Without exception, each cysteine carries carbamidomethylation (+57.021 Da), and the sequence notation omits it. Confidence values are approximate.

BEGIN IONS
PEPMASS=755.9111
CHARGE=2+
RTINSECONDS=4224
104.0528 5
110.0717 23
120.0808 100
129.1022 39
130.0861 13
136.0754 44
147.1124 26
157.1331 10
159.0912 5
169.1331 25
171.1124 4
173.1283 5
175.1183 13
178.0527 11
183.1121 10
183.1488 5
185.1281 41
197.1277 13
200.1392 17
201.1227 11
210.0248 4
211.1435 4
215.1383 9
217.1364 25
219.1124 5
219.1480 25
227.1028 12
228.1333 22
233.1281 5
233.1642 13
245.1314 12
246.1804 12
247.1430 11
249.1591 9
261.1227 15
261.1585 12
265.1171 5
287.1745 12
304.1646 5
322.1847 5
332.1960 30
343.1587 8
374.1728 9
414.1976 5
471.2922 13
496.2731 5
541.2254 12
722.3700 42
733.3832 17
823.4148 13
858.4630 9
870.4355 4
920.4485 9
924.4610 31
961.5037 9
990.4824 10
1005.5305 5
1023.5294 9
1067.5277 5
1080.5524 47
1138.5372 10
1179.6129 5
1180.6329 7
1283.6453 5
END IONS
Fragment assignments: {"147.11": "y1 +K", "496.27": "y4 +TFT", "722.37": "y6 +PE", "823.41": "y7 +T", "924.46": "y8 +T", "1023.53": "y9 +V", "1080.55": "y10 +G", "1179.61": "y11 +V", "185.13": "b2 +IA", "332.20": "b3 +F", "129.10": "y1-H2O", "130.09": "y1-NH3", "1005.53": "y9-H2O", "157.13": "a2", "304.16": "int(FVG)", "120.08": "imm. F"}
Top candidate: IAFVGVTTPETFTK
Match confidence: 0.99
Alternative assignments: none in contention
Theoretical neutral mass: 1509.8079 Da
Explained intensity: 44%
Backbone bonds with an ion: 9 of 13

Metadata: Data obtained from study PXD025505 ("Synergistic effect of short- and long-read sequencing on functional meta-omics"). Sample details: organism: human gut metagenome; material: feces; clinical group: healthy; extract: protein fraction from sequential DNA/RNA/protein extraction, in-gel tryptic digest. Proteolysis: trypsin. Measured on Q Exactive HF.